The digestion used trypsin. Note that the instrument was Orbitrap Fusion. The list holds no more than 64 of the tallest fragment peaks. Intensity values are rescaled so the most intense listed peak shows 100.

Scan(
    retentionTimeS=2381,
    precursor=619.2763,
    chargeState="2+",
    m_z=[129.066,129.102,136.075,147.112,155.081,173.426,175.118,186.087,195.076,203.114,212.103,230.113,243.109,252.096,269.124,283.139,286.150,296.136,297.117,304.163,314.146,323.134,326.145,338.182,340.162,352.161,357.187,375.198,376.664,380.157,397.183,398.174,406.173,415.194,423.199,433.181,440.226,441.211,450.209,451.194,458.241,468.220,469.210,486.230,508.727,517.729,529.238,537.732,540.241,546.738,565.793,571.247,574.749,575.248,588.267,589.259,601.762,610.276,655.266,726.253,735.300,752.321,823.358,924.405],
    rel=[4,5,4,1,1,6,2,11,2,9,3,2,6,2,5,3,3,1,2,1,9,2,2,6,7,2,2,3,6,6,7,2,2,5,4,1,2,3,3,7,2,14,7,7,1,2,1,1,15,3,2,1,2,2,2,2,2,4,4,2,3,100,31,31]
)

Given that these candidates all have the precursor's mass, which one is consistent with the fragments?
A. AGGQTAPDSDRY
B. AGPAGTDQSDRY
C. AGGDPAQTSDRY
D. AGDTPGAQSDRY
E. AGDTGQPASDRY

Option A. Matched b and y fragment ions: 12 for A, 3 for B, 6 for C, 3 for D and 3 for E.

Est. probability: 0.99
Ion assignments: 338.18 [y2], 540.24 [y4], 655.27 [y5], 752.32 [y6], 376.66 [y6^2+], 823.36 [y7], 924.41 [y8], 129.07 [b2], 186.09 [b3], 314.15 [b4], 415.19 [b5], 486.23 [b6], 735.30 [y6-NH3], 517.73 [y9-H2O^2+], 546.74 [y10-NH3^2+], 574.75 [y11-H2O^2+], 575.25 [y11-NH3^2+], 296.14 [b4-H2O], 297.12 [b4-NH3], 397.18 [b5-H2O], 468.22 [b6-H2O], 286.15 [a4], 610.28 [parent-H2O^2+], 212.10 [int. QT-H2O], 230.11 [int. QT], 243.11 [int. GGQ], 571.25 [int. PDSDR], 136.08 [Y immonium]